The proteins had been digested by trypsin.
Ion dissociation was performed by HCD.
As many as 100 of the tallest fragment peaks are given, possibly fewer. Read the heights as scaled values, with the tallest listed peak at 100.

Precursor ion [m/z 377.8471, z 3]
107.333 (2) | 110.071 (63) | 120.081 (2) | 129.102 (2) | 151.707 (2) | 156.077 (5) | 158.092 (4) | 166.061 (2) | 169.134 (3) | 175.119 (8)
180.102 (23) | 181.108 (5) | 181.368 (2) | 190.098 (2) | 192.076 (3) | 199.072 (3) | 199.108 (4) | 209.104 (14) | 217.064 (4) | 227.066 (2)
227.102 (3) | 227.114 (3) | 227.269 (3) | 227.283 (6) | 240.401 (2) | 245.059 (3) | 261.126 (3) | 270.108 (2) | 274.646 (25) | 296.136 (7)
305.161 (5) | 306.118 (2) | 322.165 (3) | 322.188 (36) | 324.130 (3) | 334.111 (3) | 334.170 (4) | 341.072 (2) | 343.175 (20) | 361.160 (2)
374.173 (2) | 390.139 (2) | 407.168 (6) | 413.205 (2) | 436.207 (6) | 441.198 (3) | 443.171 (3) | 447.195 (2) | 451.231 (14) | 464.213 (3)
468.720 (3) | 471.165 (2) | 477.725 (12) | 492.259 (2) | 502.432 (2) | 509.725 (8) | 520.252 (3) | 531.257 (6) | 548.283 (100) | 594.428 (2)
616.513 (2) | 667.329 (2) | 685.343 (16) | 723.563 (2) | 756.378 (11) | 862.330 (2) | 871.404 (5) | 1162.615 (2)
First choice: LM(+15.99)N(+0.98)AHPEFR
Estimated probability: 0.99
Modifications: oxidation on M2 and deamidation on N3
Molecular formula: C49H74N14O15S
Mass error: +1.4 ppm
Matched intensity: 75%
Bonds covered: 8 of 8
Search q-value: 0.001
Observed mass: 1130.519 Da
Order not fixed by the main ion series: none
Assignments: H immonium (110.071), F immonium (120.081), y1-17 (158.092), y1 (175.119), internal AH-28 (181.108), internal PE-28 (199.108), internal AH (209.104), internal PE (227.102), b2 (261.126), y4^2 (274.646), y2-17 (305.161), y2 (322.188), internal N(+0.98)AH (324.130), y5-18^2 (334.170), y5^2 (343.175), internal PEF (374.173), y7^2 (436.207), b4 (447.195), y3 (451.231), internal M(+15.99)N(+0.98)AH (471.165), y8-64^2 (477.725), y8^2 (509.725), b5-64 (520.252), y4-17 (531.257), y4 (548.283), y5-18 (667.329), y5 (685.343), y6 (756.378), y7 (871.404)